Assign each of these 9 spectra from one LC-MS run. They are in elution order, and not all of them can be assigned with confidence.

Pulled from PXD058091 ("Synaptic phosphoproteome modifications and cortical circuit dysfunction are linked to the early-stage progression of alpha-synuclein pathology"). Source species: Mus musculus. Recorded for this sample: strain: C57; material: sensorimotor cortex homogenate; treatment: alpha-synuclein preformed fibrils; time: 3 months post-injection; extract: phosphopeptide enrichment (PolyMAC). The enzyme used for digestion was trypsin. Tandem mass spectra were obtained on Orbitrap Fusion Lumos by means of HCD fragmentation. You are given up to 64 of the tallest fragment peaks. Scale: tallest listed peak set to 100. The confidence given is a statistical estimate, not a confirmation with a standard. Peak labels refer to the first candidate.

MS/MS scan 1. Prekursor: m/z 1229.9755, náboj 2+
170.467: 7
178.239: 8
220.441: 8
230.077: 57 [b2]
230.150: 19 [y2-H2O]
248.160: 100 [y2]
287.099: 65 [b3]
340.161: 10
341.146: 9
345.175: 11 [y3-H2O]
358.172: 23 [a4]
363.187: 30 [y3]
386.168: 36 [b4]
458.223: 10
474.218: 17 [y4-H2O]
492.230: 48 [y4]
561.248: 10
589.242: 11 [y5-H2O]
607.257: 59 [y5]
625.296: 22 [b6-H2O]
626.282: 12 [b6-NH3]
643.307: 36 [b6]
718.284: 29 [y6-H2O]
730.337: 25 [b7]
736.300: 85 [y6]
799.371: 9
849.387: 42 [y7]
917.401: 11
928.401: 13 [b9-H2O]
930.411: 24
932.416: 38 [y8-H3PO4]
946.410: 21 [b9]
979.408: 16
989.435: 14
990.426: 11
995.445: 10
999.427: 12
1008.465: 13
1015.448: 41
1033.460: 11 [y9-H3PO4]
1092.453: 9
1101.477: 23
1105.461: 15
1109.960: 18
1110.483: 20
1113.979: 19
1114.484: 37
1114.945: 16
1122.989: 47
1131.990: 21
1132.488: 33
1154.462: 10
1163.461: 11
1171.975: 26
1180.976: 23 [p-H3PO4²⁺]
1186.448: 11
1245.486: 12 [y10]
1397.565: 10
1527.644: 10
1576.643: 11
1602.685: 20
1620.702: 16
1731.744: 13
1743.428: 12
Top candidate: NDGVKESSES[+79.9663]TNTT[+79.9663]IEDEDTK
Confidence in the match: 45%
Could also be: NDGVKESSEST[+79.9663]NTT[+79.9663]IEDEDTK (prob. 25%); NDGVKESSES[+79.9663]TNT[+79.9663]TIEDEDTK (prob. 10%); NDGVKESS[+79.9663]ESTNTT[+79.9663]IEDEDTK (prob. 5%)
Same sequence; the site is what is uncertain.
Protein match: Calcium/calmodulin-dependent protein kinase type II subunit alpha (Camk2a, P11798); Residues: 324-344

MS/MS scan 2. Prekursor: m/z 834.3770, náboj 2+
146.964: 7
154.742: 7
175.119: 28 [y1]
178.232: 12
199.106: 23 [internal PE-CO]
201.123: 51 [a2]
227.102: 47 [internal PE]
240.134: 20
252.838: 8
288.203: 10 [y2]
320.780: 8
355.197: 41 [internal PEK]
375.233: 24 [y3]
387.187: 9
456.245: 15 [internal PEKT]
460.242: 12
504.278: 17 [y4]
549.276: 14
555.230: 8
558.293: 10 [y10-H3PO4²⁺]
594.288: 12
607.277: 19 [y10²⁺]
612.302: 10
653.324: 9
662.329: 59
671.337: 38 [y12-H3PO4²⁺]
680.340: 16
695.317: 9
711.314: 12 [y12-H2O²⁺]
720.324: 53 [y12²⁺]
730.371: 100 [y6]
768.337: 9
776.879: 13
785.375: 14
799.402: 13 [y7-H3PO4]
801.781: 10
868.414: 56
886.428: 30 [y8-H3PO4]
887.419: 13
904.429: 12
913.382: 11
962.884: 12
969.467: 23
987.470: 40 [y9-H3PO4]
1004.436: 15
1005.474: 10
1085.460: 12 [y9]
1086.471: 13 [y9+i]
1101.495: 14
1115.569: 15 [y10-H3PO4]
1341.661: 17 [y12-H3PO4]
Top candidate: DIPEKTSS[+79.9663]PEESIR
Confidence in the match: 90%
Could also be: DIPEKTS[+79.9663]SPEESIR (prob. 5%)
Same sequence; the site is what is uncertain.
Mods: phosphorylation on S8; Calculated monoisotopic mass: 1666.7451 Da; Precursor mass error: -3.4 ppm; Protein match: Talin-2 (Tln2, Q71LX4); Residues: 2076-2089; Residues the ladder does not order: D1-I2, P3-E4, T6-S8, P9-E10

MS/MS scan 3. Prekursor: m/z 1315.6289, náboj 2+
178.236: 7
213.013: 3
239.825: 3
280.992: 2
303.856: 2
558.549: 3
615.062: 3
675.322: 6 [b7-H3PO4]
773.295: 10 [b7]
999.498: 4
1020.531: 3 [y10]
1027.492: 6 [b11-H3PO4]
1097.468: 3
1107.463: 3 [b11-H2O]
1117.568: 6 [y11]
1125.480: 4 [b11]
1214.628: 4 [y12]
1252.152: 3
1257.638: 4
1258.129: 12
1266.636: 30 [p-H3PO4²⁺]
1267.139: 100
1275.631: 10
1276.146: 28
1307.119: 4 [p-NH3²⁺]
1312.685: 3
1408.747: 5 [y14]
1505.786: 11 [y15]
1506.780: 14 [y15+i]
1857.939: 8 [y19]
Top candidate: ARSS[+79.9663]YGAPPSAPPPPPPPPPQGGSQR
Confidence in the match: 30%
Could also be: ARS[+79.9663]SYGAPPSAPPPPPPPPPQGGSQR (prob. 30%)
Same sequence; the site is what is uncertain.

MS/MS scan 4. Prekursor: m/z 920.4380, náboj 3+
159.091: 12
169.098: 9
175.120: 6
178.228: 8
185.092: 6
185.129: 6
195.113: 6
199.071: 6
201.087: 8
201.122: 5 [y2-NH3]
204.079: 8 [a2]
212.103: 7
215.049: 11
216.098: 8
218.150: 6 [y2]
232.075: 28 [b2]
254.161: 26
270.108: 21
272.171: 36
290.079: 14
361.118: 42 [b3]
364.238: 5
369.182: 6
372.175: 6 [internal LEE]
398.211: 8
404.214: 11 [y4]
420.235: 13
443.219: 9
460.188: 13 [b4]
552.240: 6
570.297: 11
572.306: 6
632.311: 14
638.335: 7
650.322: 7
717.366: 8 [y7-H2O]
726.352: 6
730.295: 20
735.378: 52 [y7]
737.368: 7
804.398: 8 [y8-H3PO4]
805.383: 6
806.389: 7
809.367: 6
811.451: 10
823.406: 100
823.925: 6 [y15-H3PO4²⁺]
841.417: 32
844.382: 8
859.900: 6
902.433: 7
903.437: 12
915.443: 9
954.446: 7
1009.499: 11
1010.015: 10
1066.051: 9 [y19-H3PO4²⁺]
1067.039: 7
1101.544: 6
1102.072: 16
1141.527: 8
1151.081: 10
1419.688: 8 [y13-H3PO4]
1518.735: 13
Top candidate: AC[+57.0215]EVALEEIKVETEKQS[+79.9663]PPHGEAK
Confidence in the match: 95%
Could also be: nothing close
Mods: carbamidomethylation on C2 and phosphorylation on S17; Calculated monoisotopic mass: 2758.2885 Da; Precursor mass error: +1.3 ppm; Protein match: Brefeldin A-inhibited guanine nucleotide-exchange protein 1 (Arfgef1, G3X9K3); Residues: 36-59; Residues the ladder does not order: A1-C2, A5-S17, P18-H20, G21-E22, A23-K24

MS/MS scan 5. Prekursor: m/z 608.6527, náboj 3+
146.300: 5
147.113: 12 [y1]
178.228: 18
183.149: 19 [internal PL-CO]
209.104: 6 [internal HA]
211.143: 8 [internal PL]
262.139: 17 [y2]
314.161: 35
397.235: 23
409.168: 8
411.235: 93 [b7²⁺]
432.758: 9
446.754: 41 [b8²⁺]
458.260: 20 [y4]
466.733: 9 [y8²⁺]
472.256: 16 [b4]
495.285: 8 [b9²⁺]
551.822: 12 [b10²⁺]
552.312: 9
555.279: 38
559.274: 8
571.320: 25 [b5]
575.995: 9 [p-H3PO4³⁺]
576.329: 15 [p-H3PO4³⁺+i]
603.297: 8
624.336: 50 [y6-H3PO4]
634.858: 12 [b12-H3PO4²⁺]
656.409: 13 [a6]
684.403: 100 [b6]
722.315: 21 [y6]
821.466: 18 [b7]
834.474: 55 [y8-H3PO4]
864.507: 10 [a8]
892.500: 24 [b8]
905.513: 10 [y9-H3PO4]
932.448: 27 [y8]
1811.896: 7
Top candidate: LRSDVIHAPLPS[+79.9663]PVDK
Confidence in the match: 99%
Could also be: nothing close
Mods: phosphorylation on S12; Calculated monoisotopic mass: 1822.9342 Da; Precursor mass error: +1.1 ppm; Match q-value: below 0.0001; Protein match: Sarcolemmal membrane-associated protein (Slmap, Q3URD3); Residues: 137-152; Residues the ladder does not order: L1-D4, P11-S12, P13-V14

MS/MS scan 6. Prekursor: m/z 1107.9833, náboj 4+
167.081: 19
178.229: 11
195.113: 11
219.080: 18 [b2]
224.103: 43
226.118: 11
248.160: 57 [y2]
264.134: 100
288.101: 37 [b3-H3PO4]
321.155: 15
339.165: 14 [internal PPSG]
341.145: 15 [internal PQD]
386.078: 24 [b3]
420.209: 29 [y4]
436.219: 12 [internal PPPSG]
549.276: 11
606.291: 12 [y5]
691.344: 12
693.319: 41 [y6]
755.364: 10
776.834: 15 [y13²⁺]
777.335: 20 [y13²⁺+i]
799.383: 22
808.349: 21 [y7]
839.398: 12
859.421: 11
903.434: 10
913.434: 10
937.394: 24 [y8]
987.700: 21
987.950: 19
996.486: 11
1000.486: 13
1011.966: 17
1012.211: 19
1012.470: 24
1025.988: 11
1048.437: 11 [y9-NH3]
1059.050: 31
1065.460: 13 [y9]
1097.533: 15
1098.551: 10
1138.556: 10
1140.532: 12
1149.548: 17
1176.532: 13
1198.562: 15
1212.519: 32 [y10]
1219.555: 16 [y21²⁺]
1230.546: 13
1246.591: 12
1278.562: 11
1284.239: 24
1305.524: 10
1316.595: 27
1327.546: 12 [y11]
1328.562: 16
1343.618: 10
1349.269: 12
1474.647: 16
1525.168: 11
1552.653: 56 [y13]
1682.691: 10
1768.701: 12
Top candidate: M[+15.9949]AS[+79.9663]PPPSGPPSAAHTPFHQSPVEEKSEPQDFQEDSWGDTK
Confidence in the match: 85%
Could also be: nothing close
Mods: oxidation on M1 and phosphorylation on S3; Calculated monoisotopic mass: 4427.8954 Da; Precursor mass error: +2.0 ppm; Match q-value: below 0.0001; Protein match: Microtubule-associated protein 1A (Map1a, Q9QYR6); Residues: 989-1028; Residues the ladder does not order: M1-A2, P4-Q19, S20-E27, P28-Q29, G37-D38, T39-K40

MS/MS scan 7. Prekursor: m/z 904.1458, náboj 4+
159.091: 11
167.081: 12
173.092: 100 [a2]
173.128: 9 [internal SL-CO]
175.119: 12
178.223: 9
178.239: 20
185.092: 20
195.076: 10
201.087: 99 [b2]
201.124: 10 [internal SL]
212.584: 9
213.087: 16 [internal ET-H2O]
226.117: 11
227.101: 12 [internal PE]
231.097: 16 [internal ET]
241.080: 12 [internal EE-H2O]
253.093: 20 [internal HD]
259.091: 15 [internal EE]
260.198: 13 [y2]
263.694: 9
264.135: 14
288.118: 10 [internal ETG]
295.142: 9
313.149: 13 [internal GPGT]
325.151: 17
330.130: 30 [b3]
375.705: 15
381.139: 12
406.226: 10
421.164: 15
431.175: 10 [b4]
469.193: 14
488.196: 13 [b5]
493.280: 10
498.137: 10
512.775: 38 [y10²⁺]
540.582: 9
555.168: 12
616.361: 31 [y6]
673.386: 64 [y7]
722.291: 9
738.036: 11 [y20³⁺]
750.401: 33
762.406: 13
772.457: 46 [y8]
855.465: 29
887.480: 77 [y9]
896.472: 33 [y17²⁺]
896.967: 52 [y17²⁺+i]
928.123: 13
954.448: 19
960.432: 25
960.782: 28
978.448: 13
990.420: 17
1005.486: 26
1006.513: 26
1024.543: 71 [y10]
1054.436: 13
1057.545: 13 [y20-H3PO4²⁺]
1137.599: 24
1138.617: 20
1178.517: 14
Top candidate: AEETGMSS[+79.9663]EDDGLPRS[+79.9663]PPEMSLLHDVGPGTTIK
Confidence in the match: 40%
Could also be: AEETGMS[+79.9663]SEDDGLPRS[+79.9663]PPEMSLLHDVGPGTTIK (prob. 35%)
Same sequence; the site is what is uncertain.

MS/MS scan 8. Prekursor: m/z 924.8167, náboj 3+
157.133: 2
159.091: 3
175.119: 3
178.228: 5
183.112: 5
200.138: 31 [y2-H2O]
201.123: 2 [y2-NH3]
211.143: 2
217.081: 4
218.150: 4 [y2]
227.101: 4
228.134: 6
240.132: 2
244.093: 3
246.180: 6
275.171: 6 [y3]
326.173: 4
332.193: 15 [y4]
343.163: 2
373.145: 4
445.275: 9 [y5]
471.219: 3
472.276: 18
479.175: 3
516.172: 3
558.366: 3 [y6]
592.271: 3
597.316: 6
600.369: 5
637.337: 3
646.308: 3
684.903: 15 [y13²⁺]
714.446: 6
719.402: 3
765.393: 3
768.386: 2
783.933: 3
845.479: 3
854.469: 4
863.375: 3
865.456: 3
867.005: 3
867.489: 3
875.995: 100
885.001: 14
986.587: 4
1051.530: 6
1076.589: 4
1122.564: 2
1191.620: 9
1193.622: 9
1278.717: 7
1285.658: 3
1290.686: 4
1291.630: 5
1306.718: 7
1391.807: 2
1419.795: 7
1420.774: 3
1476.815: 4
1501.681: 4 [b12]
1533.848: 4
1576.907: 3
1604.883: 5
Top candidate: ELDY[+79.9663]FSKALEKPERPFLAILGGAK
Confidence in the match: 70%
Could also be: ELDYFS[+79.9663]KALEKPERPFLAILGGAK (prob. 15%)
Same sequence; the site is what is uncertain.
Protein match: Phosphoglycerate kinase 2 (Pgk2, P09041); Residues: 193-216

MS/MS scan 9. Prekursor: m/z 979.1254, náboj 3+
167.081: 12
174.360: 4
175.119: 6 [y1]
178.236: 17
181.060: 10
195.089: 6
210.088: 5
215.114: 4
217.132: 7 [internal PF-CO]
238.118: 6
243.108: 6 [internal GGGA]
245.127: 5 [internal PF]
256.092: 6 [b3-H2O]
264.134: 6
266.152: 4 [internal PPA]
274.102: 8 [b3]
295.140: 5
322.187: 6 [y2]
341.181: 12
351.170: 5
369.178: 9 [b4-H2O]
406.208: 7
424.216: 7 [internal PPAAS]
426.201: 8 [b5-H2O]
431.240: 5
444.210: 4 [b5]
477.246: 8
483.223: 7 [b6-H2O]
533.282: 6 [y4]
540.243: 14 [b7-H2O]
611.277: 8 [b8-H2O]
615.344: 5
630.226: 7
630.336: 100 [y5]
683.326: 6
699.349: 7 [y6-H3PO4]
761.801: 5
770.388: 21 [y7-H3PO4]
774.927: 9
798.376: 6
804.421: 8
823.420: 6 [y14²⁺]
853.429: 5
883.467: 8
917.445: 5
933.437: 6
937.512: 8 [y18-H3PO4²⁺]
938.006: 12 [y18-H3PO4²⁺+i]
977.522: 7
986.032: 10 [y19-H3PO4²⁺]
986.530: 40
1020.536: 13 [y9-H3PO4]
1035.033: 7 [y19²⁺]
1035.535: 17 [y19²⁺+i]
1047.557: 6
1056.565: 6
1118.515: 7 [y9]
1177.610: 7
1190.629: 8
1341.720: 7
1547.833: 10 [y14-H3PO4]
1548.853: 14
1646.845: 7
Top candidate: ESGLGGGAAS[+79.9663]PPAASPFLGLHIAS[+79.9663]PPNFR
Confidence in the match: 98%
Could also be: nothing close
Mods: phosphorylation on S10 and phosphorylation on S24; Calculated monoisotopic mass: 2934.3467 Da; Precursor mass error: +2.6 ppm; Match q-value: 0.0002; Protein match: C-Jun-amino-terminal kinase-interacting protein 1 (Mapk8ip1, Q9WVI9); Residues: 5-33; Residues the ladder does not order: E1-G3, L4-G5, G6-S10, P11-S15, P16-L20, H21-S24, P26-N27